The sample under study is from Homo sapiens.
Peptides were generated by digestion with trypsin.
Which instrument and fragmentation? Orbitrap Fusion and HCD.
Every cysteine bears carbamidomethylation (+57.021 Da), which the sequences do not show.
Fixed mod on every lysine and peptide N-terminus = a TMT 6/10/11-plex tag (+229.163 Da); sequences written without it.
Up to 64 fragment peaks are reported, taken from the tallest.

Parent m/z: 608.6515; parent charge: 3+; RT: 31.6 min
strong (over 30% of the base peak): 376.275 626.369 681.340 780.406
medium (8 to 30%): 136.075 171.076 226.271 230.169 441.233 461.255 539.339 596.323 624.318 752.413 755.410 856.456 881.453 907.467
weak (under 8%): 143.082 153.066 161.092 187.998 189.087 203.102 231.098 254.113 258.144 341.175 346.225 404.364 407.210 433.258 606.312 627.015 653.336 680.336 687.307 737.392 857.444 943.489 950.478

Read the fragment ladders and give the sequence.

Charge 3+ and m/z 608.6515 put the neutral mass of the precursor at 1822.933 Da.

y ladder, starting at 19.018 for water plus a proton, read from the C-terminus:
y1 376.275: +357.257 = K(+229.16)
y2 539.339: +163.064 = Y
y3 626.369: +87.030 = S
y4 755.410: +129.041 = E
y5 856.456: +101.046 = T
y6 943.489: +87.033 = S
The last y ion falls 880.45 short of MH+, which corresponds to residues left unassigned

b fragments, read from the N-terminus, starting with one proton (1.007):
b? 461.255: +460.248 = a gap that could be A + C(+57.02), after taking off the terminal +229.16
b? 624.318: +163.063 = Y
b? 681.340: +57.022 = G
b? 780.406: +99.066 = V
b? 881.453: +101.047 = T

Reading, N- to C-terminus: [460.248 Da]YGVTSTESYK (unresolved stretches are given as masses).

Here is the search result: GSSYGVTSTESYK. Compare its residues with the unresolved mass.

- [+229.1629]-GSS: calculated 460.248, observed 460.248
Its calculated mass is 1822.935 Da, and the precursor gives 1822.933.

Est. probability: 0.99
Ions assigned: 376.275 is y1; 539.339 is y2; 626.369 is y3; 755.410 is y4; 856.456 is y5; 943.489 is y6; 461.255 is b3; 624.318 is b4; 681.340 is b5; 780.406 is b6; 881.453 is b7; 606.312 is b4-H2O; 950.478 is b8-H2O; 346.225 is a2; 433.258 is a3; 596.323 is a4; 752.413 is a6; 161.092 is TS-CO internal; 171.076 is TS-H2O internal; 189.087 is TS internal; 203.102 is TE-CO internal; 231.098 is TE internal; 258.144 is GVT internal; 136.075 is imm Y; 230.169 is whole tag